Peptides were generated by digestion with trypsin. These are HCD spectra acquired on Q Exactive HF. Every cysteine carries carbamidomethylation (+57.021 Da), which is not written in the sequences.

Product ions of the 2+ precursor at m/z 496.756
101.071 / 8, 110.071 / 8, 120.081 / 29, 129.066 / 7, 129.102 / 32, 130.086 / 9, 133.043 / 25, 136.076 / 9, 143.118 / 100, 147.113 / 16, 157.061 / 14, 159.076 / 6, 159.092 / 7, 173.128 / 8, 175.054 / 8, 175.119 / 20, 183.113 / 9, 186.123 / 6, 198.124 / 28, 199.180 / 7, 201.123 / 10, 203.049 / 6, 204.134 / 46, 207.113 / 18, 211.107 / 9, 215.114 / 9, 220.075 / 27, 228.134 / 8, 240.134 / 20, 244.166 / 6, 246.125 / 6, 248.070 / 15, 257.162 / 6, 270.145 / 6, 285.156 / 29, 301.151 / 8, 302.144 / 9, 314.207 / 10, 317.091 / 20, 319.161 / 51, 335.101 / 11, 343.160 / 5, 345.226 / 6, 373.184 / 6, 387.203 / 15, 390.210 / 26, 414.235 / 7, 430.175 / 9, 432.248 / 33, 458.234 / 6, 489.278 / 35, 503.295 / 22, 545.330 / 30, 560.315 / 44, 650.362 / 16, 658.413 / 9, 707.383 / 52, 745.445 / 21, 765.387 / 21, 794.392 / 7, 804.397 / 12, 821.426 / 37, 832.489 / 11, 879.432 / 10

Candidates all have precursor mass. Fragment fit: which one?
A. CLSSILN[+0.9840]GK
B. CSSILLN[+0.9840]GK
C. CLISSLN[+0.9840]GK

The answer is B. b and y ions that find a matching peak: 6 for A, 9 for B and 6 for C.

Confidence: secure, 99%
Fragment matches:
- y3, 319.161
- y2, 204.134
- y4, 432.248
- y1-18, 129.102
- y5, 545.330
- a2, 220.075
- a1, 133.043
- y7, 745.445
- b3-18, 317.091
- y1, 147.113
- b2, 248.070
- b3, 335.101
- internal-SIL, 314.207
- y6, 658.413
- y1-17, 130.086
- b4-18, 430.175
- y3-18, 301.151
- y4-18, 414.235
- y2-18, 186.123